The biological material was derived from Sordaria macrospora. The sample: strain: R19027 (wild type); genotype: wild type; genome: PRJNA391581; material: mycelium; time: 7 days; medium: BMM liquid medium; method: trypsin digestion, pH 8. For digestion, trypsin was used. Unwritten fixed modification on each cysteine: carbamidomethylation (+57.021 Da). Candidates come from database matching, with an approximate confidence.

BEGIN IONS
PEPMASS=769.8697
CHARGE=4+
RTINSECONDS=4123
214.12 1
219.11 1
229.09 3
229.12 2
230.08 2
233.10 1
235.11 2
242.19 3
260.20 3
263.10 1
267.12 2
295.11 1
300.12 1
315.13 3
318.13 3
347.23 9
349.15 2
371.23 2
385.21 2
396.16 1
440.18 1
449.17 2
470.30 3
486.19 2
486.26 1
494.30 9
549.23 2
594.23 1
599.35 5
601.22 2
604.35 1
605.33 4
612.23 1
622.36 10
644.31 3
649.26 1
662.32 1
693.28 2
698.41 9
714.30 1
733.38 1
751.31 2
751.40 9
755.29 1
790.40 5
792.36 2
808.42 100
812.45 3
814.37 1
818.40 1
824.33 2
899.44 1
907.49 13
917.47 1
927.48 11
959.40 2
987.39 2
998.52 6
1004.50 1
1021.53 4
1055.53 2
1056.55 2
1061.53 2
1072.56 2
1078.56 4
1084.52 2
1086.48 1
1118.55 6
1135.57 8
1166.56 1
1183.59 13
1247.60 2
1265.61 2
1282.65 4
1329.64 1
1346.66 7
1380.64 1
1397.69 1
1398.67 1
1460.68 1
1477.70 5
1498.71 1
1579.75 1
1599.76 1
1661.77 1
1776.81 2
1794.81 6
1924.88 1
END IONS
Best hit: LKEVEVNDAGQYMTTDFGGNVGEQFSLK
Match confidence: secure
PTMs: none; Formula: C134H206N34O47S; Backbone bonds with an ion: 25 of 27; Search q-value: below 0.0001; Protein: Catalase (SMACR_06468, A0A8S8ZN54); Position in protein: 43-70; Residues the ladder does not order: L1-K2, L27-K28
Peak annotations:
  214.12 internal VN
  229.09 internal GGN
  229.12 internal EV
  230.08 internal ND
  233.10 internal MT
  235.11 internal FS
  242.19 b2
  260.20 y2
  263.10 internal DF
  267.12 internal YM-CO
  295.11 internal YM
  300.12 internal TTD-H2O
  315.13 internal GEQ
  318.13 internal TTD
  347.23 y3
  349.15 internal GQY
  371.23 b3
  396.16 internal YMT
  449.17 internal MTTD
  470.30 b4
  494.30 y4
  599.35 b5
  604.35 y5-H2O
  605.33 y5-NH3
  622.36 y5
  698.41 b6
  733.38 y6-H2O
  751.40 y6
  790.40 y7-H2O
  808.42 y7
  812.45 b7
  907.49 y8
  927.48 b8
  998.52 b9
  1004.50 y9-NH3
  1021.53 y9
  1055.53 b10
  1061.53 y10-NH3
  1078.56 y10
  1118.55 y11-NH3
  1135.57 y11
  1166.56 b11-NH3
  1183.59 b11
  1265.61 y12-NH3
  1282.65 y12
  1329.64 b12-NH3
  1346.66 b12
  1380.64 y13-NH3
  1397.69 y13
  1460.68 b13-NH3
  1477.70 b13
  1498.71 y14
  1599.76 y15
  1661.77 b15-H2O
  1776.81 b16-H2O
  1794.81 b16
  1924.88 b17-NH3